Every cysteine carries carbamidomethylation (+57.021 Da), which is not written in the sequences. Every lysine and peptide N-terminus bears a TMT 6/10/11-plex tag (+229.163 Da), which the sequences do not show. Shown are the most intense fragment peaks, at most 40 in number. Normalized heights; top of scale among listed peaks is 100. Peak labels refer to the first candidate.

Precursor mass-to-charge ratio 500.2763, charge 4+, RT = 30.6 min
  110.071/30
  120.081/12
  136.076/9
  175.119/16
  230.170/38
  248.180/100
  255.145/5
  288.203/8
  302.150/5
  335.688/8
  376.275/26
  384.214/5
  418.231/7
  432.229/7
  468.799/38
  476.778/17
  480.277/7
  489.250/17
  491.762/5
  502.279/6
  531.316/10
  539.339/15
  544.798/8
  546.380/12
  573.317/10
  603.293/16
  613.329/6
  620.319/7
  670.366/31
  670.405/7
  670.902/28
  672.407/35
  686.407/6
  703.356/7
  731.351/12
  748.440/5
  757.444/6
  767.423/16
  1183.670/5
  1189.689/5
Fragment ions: 376.275 y1+, 480.277 y7++, 544.798 y8++, 613.329 y9++, 418.231 b2+, 531.316 b3+, 110.071 H immonium, 230.170 tag ion
Candidates, best first:
1. GMIIEHEGDRPASK: 90%
Elemental formula: C80[13C]8H146N22[15N]2O26S
Calculated monoisotopic mass: 1997.0770 Da
Matched intensity: 22%
Bond coverage: 6 of 13
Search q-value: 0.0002
Measured neutral mass: 1997.076 Da

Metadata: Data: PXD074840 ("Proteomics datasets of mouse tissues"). Sampled organism(s): Mus musculus. Recorded for this sample: strain: C57BL/6N; sex: male and female mixed in TMT set. Proteolysis: trypsin. Data were collected with HCD fragmentation on Orbitrap Exploris 240.